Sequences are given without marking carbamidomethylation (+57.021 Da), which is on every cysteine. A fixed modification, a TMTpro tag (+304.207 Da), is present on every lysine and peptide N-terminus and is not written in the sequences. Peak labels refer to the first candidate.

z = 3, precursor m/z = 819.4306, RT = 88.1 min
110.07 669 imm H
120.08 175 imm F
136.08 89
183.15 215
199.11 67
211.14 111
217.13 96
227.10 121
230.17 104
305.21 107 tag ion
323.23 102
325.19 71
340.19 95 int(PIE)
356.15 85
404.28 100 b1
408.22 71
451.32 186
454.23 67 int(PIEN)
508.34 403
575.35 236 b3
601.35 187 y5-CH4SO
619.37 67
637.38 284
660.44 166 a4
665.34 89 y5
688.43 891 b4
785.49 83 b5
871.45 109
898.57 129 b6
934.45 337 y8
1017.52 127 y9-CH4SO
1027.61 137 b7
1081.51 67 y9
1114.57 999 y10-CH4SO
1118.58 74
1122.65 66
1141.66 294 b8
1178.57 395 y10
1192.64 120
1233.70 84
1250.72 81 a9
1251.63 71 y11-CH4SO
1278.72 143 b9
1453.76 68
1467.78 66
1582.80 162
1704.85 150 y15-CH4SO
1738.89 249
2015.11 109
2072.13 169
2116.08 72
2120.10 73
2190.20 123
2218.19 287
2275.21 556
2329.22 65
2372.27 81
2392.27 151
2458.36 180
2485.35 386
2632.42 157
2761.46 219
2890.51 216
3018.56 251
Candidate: VNGLPIENHPFPGDVM[Oxidation]FPR
ID confidence: 99%
Formula: C106[13C]7H171N27[15N]2O30S
Monoisotopic mass: 2455.2643 Da
Error: +2.3 ppm
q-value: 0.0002
Observed mass: 2455.270 Da
Order not fixed by the main ion series: N2-G3, P12-D14, V15-R19

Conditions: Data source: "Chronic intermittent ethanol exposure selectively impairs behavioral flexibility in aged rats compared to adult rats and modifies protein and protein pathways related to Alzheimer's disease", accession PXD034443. The biological source of the sample is Rattus norvegicus. Recorded for this sample: material: hippocampus; time: young adult (8 weeks old at start); tmt mix: ethanol gavage and water gavage rats; fraction: 3. The digestion used trypsin. Acquisition instrument: Q Exactive HF.